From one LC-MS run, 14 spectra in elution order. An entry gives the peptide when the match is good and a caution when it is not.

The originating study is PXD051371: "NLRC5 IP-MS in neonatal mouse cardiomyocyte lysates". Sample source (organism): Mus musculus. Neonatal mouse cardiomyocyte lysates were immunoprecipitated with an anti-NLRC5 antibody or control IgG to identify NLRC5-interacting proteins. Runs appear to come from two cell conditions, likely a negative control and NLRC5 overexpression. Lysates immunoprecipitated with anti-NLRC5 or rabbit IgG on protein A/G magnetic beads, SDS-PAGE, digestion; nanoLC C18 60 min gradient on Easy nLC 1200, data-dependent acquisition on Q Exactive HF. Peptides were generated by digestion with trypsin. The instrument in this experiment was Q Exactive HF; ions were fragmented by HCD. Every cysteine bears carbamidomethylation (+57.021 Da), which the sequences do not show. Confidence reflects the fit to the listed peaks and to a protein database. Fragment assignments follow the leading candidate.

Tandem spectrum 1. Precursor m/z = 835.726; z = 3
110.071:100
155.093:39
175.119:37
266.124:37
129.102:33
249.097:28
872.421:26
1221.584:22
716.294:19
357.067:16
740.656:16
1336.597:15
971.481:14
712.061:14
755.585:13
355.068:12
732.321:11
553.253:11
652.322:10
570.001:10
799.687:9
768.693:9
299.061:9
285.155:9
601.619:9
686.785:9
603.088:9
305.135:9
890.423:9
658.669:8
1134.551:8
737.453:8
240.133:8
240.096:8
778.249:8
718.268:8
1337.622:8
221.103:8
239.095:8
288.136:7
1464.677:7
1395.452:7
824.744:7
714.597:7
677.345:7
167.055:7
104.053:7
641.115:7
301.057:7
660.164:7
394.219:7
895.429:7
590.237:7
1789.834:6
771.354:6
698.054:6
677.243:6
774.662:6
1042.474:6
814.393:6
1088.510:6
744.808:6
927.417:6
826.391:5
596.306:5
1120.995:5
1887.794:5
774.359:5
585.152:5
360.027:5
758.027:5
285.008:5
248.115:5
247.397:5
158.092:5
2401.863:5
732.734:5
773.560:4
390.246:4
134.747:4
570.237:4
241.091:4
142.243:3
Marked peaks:
y1 +R: 175.119
y3 +SK: 390.246
y8: 872.421
y9 +V: 971.481
y10 +Y: 1134.551
y11 +S: 1221.584
y17(2+): 927.417
y19(2+) +MV: 1042.474
b2 +HQ: 266.124
b5 +GVM: 553.253
b6 +V: 652.322
y1-NH3: 158.092
y17-CH4SO: 1789.834
y17-CH4SO(2+): 895.429
b2-H2O: 248.115
b2-NH3: 249.097
b3-H2O: 305.135
parent-CH4SO(3+): 814.393
int(QGV): 285.155
int(GVM): 288.136
Imm-M: 104.053
Imm-H: 110.071
Shortlist:
#1 HQGVMVGM(+15.99)GQKDSYVGD(-18.01)EAQSKR, 0.70
#2 HQGVMVGM(+15.99)GQKDSYVGDE(-18.01)AQSKR, 0.15
#3 another sequence or form, 0.15
The doubt is over which residue is modified.
Measured neutral mass: 2504.156 Da

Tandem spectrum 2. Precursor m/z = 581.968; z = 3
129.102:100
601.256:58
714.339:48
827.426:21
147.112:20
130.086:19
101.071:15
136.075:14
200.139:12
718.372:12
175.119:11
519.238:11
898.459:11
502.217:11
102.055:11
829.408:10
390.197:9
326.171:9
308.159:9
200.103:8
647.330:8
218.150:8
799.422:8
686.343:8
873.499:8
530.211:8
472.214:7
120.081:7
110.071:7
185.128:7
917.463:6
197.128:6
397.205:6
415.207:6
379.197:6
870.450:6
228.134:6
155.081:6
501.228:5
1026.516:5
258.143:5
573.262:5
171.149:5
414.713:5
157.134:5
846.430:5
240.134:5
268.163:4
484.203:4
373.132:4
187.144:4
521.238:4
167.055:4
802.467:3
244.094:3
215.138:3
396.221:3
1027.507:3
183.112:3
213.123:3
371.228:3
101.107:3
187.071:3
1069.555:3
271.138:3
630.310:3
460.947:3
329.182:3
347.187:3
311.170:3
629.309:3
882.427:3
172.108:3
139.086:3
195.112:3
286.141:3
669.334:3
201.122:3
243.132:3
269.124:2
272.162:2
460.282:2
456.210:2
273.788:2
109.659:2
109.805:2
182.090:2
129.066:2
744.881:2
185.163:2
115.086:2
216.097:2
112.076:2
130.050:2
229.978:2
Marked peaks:
y1 +K: 147.112
y3 +NE: 390.197
y4 +E: 519.238
y5 +K: 647.330
y6 +A: 718.372
y7 +Q: 846.430
y8 +A: 917.463
b2 +(+27.99)-AS: 187.071
b4 +RE: 472.214
b5 +E: 601.256
b6 +I: 714.339
b7 +L: 827.426
b8 +A: 898.459
b9 +Q: 1026.516
y1-H2O: 129.102
y1-NH3: 130.086
y2-H2O: 258.143
y4-H2O: 501.228
y4-NH3: 502.217
y5-NH3: 630.310
y7-NH3: 829.408
y7-H2O(2+): 414.713
y7-NH3(2+): 415.207
b12-NH3(2+): 669.334
a5: 573.262
a6: 686.343
a7: 799.422
int(LA-CO): 157.134
int(AQ-CO): 172.108
int(LA): 185.128
int(AQ): 200.103
int(AK): 200.139
int(EI-CO): 215.138
int(EN-CO): 216.097
int(EI): 243.132
int(EN): 244.094
int(AQA): 271.138
int(AKE-H2O): 311.170
int(AKE): 329.182
int(ENE): 373.132
Imm-Q: 101.071
Imm-K: 101.107
Imm-E: 102.055
Shortlist:
#1 (+27.99)-ASREEILAQAKENEK, 0.75
#2 AS(+27.99)REEILAQAKENEK, 0.10
The doubt is over which residue is modified.
Measured neutral mass: 1742.882 Da

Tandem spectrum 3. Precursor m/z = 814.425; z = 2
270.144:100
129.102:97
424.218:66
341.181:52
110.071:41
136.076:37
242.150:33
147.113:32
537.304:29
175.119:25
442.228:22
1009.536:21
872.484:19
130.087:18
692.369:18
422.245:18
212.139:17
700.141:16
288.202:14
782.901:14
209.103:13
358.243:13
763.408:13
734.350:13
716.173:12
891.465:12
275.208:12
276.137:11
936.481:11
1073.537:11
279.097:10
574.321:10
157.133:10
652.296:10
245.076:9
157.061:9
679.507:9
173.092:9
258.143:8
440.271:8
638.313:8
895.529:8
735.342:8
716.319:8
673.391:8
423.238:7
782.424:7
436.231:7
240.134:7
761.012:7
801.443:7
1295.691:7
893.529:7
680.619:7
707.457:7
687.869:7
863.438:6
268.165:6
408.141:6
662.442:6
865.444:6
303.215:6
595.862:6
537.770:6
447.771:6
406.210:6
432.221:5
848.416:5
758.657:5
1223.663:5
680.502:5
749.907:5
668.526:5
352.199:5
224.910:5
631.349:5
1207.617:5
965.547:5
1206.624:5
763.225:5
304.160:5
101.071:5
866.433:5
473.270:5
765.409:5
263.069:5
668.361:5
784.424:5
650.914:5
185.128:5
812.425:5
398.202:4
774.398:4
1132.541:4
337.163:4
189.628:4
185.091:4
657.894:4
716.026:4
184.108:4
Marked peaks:
y1 +K: 147.113
y2 +K: 275.208
y3 +M(+15.99): 422.245
y5 +TD: 638.313
y7 +QV: 865.444
y8 +A: 936.481
y9 +H: 1073.537
b1 +(+27.99)-Q: 157.061
b2 +I: 270.144
b3 +A: 341.181
b4 +T: 442.228
b6 +LH: 692.369
b7 +A: 763.408
b8 +Q: 891.465
y1-H2O: 129.102
y1-NH3: 130.087
y3-CH4SO: 358.243
y4-CH4SO: 473.270
y5-CH4SO: 574.321
y6-CH4SO: 673.391
y7-CH4SO: 801.443
y7-NH3: 848.416
y8-CH4SO: 872.484
y9-CH4SO: 1009.536
b4-H2O: 424.218
b5-H2O: 537.304
a2: 242.150
parent-CH4SO(2+): 782.424
int(IA-CO): 157.133
int(AT): 173.092
int(IA): 185.128
int(HA): 209.103
int(DM(+15.99)): 263.069
int(M(+15.99)K): 276.137
int(HAQ): 337.163
int(TLH): 352.199
int(ATLH): 423.238
int(HAQV): 436.231
Imm-Q: 101.071
Imm-H: 110.071
Shortlist:
#1 (+27.99)-QIATLHAQVTDM(+15.99)KK, 0.90
Modifications: formylation on the N-terminus and oxidation on M12; Measured neutral mass: 1626.835 Da; Order not fixed by the main ion series: T10-D11

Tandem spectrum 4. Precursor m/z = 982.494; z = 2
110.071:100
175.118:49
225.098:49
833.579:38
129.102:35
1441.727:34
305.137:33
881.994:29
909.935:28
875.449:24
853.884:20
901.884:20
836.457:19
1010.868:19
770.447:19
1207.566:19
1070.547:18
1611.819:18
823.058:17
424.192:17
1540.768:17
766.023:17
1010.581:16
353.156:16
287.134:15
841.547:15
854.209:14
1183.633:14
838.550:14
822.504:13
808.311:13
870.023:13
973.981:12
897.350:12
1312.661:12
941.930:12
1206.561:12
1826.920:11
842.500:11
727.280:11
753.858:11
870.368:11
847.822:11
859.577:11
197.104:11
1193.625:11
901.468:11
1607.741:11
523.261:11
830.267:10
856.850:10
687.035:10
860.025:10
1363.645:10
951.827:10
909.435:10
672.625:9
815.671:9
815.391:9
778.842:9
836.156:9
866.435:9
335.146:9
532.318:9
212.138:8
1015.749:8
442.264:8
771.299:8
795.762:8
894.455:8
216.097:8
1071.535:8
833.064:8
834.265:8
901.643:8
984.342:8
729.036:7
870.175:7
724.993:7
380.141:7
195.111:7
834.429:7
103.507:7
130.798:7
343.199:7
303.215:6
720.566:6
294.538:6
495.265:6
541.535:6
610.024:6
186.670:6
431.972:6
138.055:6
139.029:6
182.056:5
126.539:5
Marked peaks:
y1 +R: 175.118
y2 +K: 303.215
y4 +QT: 532.318
y9: 1070.547
y10 +L: 1183.633
y12 +EE: 1441.727
y14 +AV: 1611.819
y16 +SQ: 1826.920
b2 +HS: 225.098
b3 +Q: 353.156
b4 +A: 424.192
b5 +V: 523.261
b3-H2O: 335.146
a2: 197.104
a5: 495.265
parent-NH3(2+): 973.981
int(SQA): 287.134
Imm-H: 110.071
Shortlist:
#1 HSQAVEELAD(-18.01)QLEQTKR, 0.70
#2 HSQAVEELADQLE(-18.01)QTKR, 0.15
#3 another sequence or form, 0.15
The doubt is over which residue is modified.
Measured neutral mass: 1962.973 Da

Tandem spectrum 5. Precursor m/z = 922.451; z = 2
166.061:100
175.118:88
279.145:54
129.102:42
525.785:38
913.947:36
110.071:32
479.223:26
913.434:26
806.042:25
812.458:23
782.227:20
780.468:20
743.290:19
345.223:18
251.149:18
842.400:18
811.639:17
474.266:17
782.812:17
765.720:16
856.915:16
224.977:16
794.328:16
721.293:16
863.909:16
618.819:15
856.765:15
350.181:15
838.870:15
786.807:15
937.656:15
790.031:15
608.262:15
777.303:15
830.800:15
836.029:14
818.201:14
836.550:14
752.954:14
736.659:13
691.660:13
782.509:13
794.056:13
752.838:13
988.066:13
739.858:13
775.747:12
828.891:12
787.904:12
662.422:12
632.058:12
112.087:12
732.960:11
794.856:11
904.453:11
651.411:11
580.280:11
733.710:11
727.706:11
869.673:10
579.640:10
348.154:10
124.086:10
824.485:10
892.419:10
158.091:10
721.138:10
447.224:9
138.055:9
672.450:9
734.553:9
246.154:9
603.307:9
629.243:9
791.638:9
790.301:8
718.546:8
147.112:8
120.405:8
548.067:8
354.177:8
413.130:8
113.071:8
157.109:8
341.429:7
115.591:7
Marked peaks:
y1 +R: 175.118
y2 +A: 246.154
y3 +V: 345.223
y4 +E: 474.266
y5 +E: 603.307
y8(2+) +RKY: 525.785
y10(2+) +AD: 618.819
b1 +(+27.99)-H: 166.061
b2 +I: 279.145
b3 +A: 350.181
b4 +E: 479.223
b5 +E: 608.262
b7 +AD: 794.328
y1-H2O: 157.109
y1-NH3: 158.091
a2: 251.149
parent-H2O(2+): 913.434
Imm-H: 110.071
Imm-R-NH3: 112.087
Shortlist:
#1 (+27.99)-HIAEEADRKYEEVAR, 0.85
#2 another sequence or form, 0.15
Modifications: formylation on the N-terminus; Measured neutral mass: 1842.887 Da; Order not fixed by the main ion series: A6-D7, R8-Y10

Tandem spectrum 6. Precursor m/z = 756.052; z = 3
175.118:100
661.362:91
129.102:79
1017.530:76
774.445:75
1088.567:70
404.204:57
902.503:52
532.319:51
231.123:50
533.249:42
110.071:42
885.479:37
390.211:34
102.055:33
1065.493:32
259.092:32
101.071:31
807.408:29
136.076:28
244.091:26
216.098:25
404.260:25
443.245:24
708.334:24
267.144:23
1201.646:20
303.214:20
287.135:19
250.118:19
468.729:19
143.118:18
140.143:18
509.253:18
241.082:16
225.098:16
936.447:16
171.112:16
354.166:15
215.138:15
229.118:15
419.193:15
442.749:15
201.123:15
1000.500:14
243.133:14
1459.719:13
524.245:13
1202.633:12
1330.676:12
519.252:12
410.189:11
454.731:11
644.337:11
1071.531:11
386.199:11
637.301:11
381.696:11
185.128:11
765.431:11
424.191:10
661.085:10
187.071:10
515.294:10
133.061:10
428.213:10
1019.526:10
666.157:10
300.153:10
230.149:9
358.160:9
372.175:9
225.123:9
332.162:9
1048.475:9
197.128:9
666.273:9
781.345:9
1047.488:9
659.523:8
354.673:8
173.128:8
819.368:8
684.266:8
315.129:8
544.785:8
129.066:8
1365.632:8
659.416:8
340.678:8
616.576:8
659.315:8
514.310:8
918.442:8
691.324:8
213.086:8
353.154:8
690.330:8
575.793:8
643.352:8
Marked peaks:
y1 +R: 175.118
y2 +K: 303.214
y3 +T: 404.260
y4 +Q: 532.319
y5 +E: 661.362
y6 +L: 774.445
y7 +Q: 902.503
y8 +D: 1017.530
y9 +A: 1088.567
y9(2+): 544.785
y10 +L: 1201.646
y11 +E: 1330.676
y12 +E: 1459.719
b5: 637.301
b6 +A: 708.334
b6(2+): 354.673
b7 +V: 807.408
b7(2+): 404.204
b8 +E: 936.447
b8(2+): 468.729
b9 +E: 1065.493
b9(2+): 533.249
y4-H2O: 514.310
y4-NH3: 515.294
y5-H2O: 643.352
y5-NH3: 644.337
y7-NH3: 885.479
y7-H2O(2+): 442.749
y7-NH3(2+): 443.245
y8-NH3: 1000.500
y9-NH3: 1071.531
b2-H2O: 267.144
b6-H2O: 690.330
b8-H2O: 918.442
b9-H2O: 1047.488
b9-NH3: 1048.475
b9-H2O(2+): 524.245
a1: 129.066
int(AV-CO): 143.118
int(AV): 171.112
int(LA): 185.128
int(AD): 187.071
int(VE-CO): 201.123
int(EL-CO): 215.138
int(SQ): 216.098
int(HS): 225.098
int(EL-H2O): 225.123
int(VE): 229.118
int(TK): 230.149
int(EE-H2O): 241.082
int(EL): 243.133
int(DQ): 244.091
int(EE): 259.092
int(SQA): 287.135
int(AVE): 300.153
int(ADQ): 315.129
int(HSQ): 353.154
int(EEL-H2O): 354.166
int(VEE): 358.160
int(EEL): 372.175
int(SQAV): 386.199
int(HSQA): 424.191
int(QAVE): 428.213
Imm-Q: 101.071
Imm-E: 102.055
Imm-H: 110.071
Shortlist:
#1 (+27.99)-QKHSQAVEELADQLEQTKR, 0.70
#2 QK(+27.99)HSQAVEELADQLEQTKR, 0.15
The doubt is over which residue is modified.
Measured neutral mass: 2265.134 Da

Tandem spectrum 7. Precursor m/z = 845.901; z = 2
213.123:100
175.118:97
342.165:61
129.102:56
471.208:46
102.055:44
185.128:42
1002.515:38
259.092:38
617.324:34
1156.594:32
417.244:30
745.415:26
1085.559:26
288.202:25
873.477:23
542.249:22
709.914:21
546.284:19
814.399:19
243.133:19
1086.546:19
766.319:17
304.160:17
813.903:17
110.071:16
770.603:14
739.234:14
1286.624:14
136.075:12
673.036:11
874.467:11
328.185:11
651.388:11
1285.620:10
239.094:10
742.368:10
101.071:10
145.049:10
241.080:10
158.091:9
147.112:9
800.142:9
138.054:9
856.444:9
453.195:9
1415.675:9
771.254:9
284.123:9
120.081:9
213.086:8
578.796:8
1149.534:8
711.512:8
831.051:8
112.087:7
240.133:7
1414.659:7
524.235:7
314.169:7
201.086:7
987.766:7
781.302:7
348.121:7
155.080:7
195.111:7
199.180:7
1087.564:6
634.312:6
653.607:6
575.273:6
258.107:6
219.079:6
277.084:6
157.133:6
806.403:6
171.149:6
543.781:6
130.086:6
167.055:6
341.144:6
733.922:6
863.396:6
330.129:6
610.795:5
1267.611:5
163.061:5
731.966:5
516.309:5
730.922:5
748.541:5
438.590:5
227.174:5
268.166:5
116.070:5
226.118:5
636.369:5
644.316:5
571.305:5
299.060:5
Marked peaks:
y1 +R: 175.118
y2 +E: 304.160
y3 +L: 417.244
y4 +E: 546.284
y5 +A: 617.324
y6 +K: 745.415
y7 +Q: 873.477
y8 +E: 1002.515
y9 +M(+15.99): 1149.534
y9(2+): 575.273
y10(2+) +A: 610.795
b2 +(+27.99)-AL: 213.123
b3 +E: 342.165
b4 +E: 471.208
b5 +A: 542.249
y1-NH3: 158.091
y7-NH3: 856.444
y9-CH4SO: 1085.559
y10-CH4SO: 1156.594
y10-CH4SO(2+): 578.796
b2-H2O: 195.111
b4-H2O: 453.195
b5-H2O: 524.235
a2: 185.128
a3: 314.169
parent-CH4SO(2+): 813.903
int(EA): 201.086
int(AM(+15.99)): 219.079
int(EE-H2O): 241.080
int(LE): 243.133
int(EQ): 258.107
int(EE): 259.092
int(M(+15.99)E): 277.084
int(EEA): 330.129
int(EAM(+15.99)): 348.121
Imm-Q: 101.071
Imm-E: 102.055
Imm-R-NH3: 112.087
parent-CH4SO(2+) M+1: 814.399
Shortlist:
#1 (+27.99)-ALEEAM(+15.99)EQKAELER, 0.90
Modifications: formylation on the N-terminus and oxidation on M6; Measured neutral mass: 1689.787 Da; Order not fixed by the main ion series: A1-L2

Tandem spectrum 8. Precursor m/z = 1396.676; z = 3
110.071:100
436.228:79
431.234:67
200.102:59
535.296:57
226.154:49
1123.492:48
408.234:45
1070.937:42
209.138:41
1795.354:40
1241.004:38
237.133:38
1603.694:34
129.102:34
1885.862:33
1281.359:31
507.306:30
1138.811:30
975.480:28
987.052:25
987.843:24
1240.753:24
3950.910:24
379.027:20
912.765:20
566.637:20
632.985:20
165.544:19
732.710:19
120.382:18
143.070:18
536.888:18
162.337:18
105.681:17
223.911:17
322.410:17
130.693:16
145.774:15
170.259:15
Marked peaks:
y4: 431.234
y9: 975.480
b2 +AQ: 200.102
b4 +VH: 436.228
b5 +V: 535.296
b11: 1123.492
a4: 408.234
Imm-H: 110.071
Shortlist:
#1 AQVHVSEEGGEPEAM(+15.99)LQVLGPKPALPEGTEDTAKEDAANR as its M+1 isotope, 0.55
#2 another sequence or form, 0.45
Measured neutral mass: 4187.006 Da (M+1 peak)

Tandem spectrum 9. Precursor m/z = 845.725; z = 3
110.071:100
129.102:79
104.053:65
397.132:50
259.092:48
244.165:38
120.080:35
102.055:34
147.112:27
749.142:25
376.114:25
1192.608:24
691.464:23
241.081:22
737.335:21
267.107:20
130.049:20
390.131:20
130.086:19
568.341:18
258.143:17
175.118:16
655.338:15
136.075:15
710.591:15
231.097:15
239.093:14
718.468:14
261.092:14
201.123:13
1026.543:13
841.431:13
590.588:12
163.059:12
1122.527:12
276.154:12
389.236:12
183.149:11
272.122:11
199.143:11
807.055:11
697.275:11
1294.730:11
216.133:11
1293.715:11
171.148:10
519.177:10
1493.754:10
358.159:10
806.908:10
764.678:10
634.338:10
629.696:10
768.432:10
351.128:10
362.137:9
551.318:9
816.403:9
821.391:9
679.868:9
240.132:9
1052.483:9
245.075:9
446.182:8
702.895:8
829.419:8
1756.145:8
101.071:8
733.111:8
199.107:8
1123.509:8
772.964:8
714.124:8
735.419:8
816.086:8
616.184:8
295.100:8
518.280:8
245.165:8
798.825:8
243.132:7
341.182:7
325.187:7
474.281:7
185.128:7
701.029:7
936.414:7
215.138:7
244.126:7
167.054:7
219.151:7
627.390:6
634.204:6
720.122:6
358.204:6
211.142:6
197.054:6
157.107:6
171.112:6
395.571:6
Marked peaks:
y1 +K: 147.112
y2 +E: 276.154
y3 +L: 389.236
y4 +E: 518.280
y5 +H: 655.338
y7 +SV: 841.431
y15(2+): 829.419
b1 +(+27.99)-T: 130.049
b2 +E: 259.092
b3 +M: 390.131
b4 +E: 519.177
b5 +D: 634.204
y1-H2O: 129.102
y1-NH3: 130.086
y2-H2O: 258.143
b2-H2O: 241.081
b5-H2O: 616.184
a1: 102.055
a2: 231.097
a3: 362.137
int(DVG): 272.122
int(EDL): 358.159
int(MED): 376.114
Imm-M: 104.053
Imm-H: 110.071
Shortlist:
#1 (+27.99)-TEMEDLMSSKDDVGKSVHELEK, 0.85
#2 another sequence or form, 0.15
Modifications: formylation on the N-terminus; Measured neutral mass: 2534.153 Da; Order not fixed by the main ion series: L6-M7, S8-K15, S16-V17

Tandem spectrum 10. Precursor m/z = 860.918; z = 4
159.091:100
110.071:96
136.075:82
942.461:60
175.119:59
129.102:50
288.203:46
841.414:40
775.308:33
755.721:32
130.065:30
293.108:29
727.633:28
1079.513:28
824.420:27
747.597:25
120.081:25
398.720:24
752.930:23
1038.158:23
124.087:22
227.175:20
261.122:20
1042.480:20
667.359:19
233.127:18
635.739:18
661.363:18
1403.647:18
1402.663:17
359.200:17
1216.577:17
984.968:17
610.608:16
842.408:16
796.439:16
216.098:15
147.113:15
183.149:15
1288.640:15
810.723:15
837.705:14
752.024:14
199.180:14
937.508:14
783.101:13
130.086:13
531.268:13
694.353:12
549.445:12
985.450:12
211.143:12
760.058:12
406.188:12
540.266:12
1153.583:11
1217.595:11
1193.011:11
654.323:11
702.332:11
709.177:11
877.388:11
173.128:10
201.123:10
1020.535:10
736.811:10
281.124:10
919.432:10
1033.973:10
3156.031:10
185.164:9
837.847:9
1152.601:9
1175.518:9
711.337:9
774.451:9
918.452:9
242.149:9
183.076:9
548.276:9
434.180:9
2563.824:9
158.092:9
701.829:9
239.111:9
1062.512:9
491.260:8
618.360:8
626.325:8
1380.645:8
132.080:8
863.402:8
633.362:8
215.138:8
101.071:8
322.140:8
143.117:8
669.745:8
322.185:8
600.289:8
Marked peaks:
y1 +R: 175.119
y2 +L: 288.203
y5 +YNE: 694.353
y6 +F: 841.414
y7 +T: 942.461
y8 +H: 1079.513
y8(2+): 540.266
y9 +H: 1216.577
y10 +W: 1402.663
y10(2+): 701.829
b2 +YP: 261.122
y1-NH3: 158.092
y8-NH3: 1062.512
y8-H2O(2+): 531.268
y9-NH3(2+): 600.289
b11-H2O(2+): 654.323
a2: 233.127
Imm-H: 110.071
Imm-F: 120.081
Imm-Y: 136.075
Imm-W: 159.091
y10(2+) M+1: 702.332
Shortlist:
#1 YPIEHGIITN(+0.98)WDDIEKIWHHTFYNELR, 0.75
#2 YPIEHGIITNWDDIEKIWHHTFYNELR as its M+1 isotope, 0.15
The extra dalton could be deamidation or an isotope peak.
Measured neutral mass: 3439.643 Da

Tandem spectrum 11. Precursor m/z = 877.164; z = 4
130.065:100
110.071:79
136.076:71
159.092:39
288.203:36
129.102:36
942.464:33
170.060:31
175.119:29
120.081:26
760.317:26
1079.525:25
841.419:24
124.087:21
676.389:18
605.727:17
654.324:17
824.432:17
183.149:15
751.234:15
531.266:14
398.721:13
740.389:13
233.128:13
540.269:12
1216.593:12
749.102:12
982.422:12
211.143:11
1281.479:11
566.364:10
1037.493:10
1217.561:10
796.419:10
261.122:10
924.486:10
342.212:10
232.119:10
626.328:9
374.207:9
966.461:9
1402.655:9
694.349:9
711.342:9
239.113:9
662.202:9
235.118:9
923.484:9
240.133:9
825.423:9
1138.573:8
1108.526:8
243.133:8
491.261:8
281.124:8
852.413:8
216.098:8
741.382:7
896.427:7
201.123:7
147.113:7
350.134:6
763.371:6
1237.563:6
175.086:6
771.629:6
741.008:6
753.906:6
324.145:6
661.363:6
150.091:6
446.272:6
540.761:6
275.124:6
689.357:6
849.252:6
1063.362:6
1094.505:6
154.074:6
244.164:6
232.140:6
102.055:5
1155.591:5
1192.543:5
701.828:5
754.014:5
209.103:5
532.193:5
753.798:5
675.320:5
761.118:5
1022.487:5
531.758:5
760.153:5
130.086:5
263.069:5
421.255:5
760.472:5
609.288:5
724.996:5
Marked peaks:
y1 +R: 175.119
y2 +G: 232.140
y4 +TI: 446.272
y6 +QD: 689.357
y7 +Y: 852.413
y8 +N: 966.461
y9 +A: 1037.493
y10 +A: 1108.526
y11 +E: 1237.563
y13(2+) +AL: 711.342
Imm-E: 102.055
Imm-F: 120.081
Imm-Y: 136.076
Shortlist:
#1 GTNESLERQMREMEENFALEAANYQDTIGR as its M+3 isotope, 0.70
#2 GTNESLERQMREMEEN(+0.98)FALEAANYQDTIGR as its M+2 isotope, 0.05
#3 another sequence or form, 0.25
The extra dalton could be deamidation or an isotope peak.
Measured neutral mass: 3504.627 Da (M+3 peak)

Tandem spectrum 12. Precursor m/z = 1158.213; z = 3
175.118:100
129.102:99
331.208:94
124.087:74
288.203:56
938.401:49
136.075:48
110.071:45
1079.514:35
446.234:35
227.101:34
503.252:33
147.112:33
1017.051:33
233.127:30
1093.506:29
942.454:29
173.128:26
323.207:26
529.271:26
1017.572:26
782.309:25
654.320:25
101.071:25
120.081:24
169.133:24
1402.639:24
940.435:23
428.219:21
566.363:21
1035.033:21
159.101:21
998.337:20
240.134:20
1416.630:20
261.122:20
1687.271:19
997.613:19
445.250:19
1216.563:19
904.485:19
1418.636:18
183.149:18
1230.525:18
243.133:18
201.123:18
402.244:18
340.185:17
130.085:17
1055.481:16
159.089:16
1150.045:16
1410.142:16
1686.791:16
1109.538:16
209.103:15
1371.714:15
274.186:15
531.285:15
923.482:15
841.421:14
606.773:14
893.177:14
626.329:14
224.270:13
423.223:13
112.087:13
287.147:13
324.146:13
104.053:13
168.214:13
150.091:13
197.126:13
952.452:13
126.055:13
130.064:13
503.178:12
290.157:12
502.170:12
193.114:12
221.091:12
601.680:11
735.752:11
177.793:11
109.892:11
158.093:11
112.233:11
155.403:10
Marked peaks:
y1 +R: 175.118
y2 +L: 288.203
y4 +NE: 531.285
y6 +FY: 841.421
y7 +T: 942.454
y8 +H: 1079.514
y22(2+): 1416.630
b2 +YP: 261.122
b4 +IE: 503.252
y1-NH3: 158.093
a2: 233.127
int(PIE): 340.185
Imm-M: 104.053
Imm-H: 110.071
Imm-R-NH3: 112.087
Imm-F: 120.081
Imm-Y: 136.075
Imm-W: 159.089
Shortlist:
#1 YPIEHGVVTNWDDM(+15.99)EKIWYHTFYNELR as its M+1 isotope, 0.50
#2 YPIEHGVVTNW(+15.99)DDMEKIWYHTFYNELR as its M+1 isotope, 0.15
#3 YPIEHGVVTNWDDMEKIW(+15.99)YHTFYNELR as its M+1 isotope, 0.15
#4 another sequence or form, 0.20
The doubt is over which residue is modified.
Measured neutral mass: 3471.617 Da (M+1 peak)

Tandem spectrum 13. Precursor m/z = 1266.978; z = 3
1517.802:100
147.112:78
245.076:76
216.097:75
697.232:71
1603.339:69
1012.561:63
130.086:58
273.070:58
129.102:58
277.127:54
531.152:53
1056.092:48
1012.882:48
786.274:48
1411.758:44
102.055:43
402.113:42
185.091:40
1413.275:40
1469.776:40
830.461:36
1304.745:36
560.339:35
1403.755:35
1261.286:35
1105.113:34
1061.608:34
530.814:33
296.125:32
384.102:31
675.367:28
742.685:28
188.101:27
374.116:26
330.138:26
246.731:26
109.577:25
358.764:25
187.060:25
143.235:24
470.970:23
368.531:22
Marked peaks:
y9(2+): 530.814
y15(2+): 830.461
y20(2+): 1105.113
y26(2+): 1411.758
y28(2+) +PD: 1517.802
b2 +NT: 216.097
a2: 188.101
Shortlist:
#1 NTDQASM(+15.99)PDNTAAQKVSHLLGINVTDFTRGILTPR as its M+1 isotope, 0.55
#2 another sequence or form, 0.45
Measured neutral mass: 3797.912 Da (M+1 peak)

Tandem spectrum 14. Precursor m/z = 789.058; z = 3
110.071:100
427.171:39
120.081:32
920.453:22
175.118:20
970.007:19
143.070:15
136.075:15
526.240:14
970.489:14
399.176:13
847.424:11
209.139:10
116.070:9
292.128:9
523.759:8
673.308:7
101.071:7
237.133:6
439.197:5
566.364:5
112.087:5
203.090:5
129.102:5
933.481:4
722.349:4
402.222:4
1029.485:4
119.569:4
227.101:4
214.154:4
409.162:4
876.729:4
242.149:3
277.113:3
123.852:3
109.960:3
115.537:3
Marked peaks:
y1 +R: 175.118
y6(2+): 402.222
y9(2+) +GGE: 523.759
y15(2+): 920.453
y16(2+) +V: 970.007
b3 +(+27.99)-NFH: 427.171
b4 +V: 526.240
b5 +F: 673.308
y9-NH3: 1029.485
b3-H2O: 409.162
a3: 399.176
int(HV-CO): 209.139
int(QL-CO): 214.154
int(HV): 237.133
int(QL): 242.149
int(YQ): 292.128
int(FYQ): 439.197
Imm-Q: 101.071
Imm-H: 110.071
Imm-R-NH3: 112.087
Imm-F: 120.081
Imm-Y: 136.075
Shortlist:
#1 (+27.99)-NFHVFYQLLEGGEEETLRR, 0.40
#2 another sequence or form, 0.60
Measured neutral mass: 2364.152 Da